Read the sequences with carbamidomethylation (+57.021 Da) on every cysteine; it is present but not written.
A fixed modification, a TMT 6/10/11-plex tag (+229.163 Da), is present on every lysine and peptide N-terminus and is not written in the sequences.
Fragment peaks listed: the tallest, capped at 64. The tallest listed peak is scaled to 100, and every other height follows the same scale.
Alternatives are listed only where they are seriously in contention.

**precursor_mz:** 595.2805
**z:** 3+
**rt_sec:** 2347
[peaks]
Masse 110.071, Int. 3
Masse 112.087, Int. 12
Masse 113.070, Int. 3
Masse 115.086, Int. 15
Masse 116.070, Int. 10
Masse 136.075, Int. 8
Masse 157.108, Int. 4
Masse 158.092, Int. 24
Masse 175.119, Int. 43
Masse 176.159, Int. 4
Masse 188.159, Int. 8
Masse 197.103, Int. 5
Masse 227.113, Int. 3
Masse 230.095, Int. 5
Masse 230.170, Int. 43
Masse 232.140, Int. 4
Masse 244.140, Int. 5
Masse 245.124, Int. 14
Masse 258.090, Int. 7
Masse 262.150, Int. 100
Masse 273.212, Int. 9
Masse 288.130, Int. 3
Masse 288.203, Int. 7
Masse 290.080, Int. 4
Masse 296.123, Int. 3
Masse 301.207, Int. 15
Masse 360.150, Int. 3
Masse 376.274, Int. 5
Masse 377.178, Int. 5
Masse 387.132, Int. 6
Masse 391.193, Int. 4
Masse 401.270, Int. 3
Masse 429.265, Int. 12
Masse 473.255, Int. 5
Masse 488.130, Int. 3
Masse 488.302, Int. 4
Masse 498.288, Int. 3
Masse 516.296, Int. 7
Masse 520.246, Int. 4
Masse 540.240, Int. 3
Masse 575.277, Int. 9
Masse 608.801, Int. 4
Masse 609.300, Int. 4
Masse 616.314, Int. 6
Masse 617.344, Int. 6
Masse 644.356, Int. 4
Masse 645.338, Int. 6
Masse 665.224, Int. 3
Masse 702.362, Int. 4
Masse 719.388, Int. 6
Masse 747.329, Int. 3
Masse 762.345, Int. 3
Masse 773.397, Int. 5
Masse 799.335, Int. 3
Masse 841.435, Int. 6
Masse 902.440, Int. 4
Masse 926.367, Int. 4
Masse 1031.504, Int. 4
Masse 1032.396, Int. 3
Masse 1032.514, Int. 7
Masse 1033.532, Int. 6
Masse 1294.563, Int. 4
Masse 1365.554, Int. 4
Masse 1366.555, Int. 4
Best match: AQSEGRPCEYN[+0.9840]SR - 99%
Modified residues: deamidation on N11
Elemental formula: C69[13C]4H115N22[15N]O27S
Calculated mass: 1782.8158 Da
Precursor error: +2.2 ppm
Share of listed intensity explained: 68%
Organism: Homo sapiens
Annotated peaks: 112.087 -> imm(R-NH3) | 136.075 -> imm(Y) | 157.108 -> y1-H2O | 158.092 -> y1-NH3 | 175.119 -> y1 | 230.095 -> internal PC-CO | 230.170 -> tag ion | 244.140 -> y2-H2O | 245.124 -> y2-NH3 | 258.090 -> internal PC | 262.150 -> y2 | 273.212 -> a1 | 290.080 -> internal CE | 301.207 -> b1 | 360.150 -> y3-NH3 | 377.178 -> y3 | 387.132 -> internal PCE | 401.270 -> a2 | 429.265 -> b2 | 488.302 -> a3 | 498.288 -> b3-H2O | 516.296 -> b3 | 540.240 -> y4 | 617.344 -> a4 | 645.338 -> b4 | 665.224 -> internal PCEYN[+0.9840] | 702.362 -> b5 | 841.435 -> b6-NH3 | 926.367 -> y7

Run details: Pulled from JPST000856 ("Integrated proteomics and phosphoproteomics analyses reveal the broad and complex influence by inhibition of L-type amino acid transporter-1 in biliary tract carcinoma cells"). The sample was obtained from Homo sapiens. Conditions of this sample: strain: KKU-213; material: biliary tract cancer cells; extract: whole proteome. Enzymatic digestion was performed using trypsin. For these measurements the instrument was Q Exactive.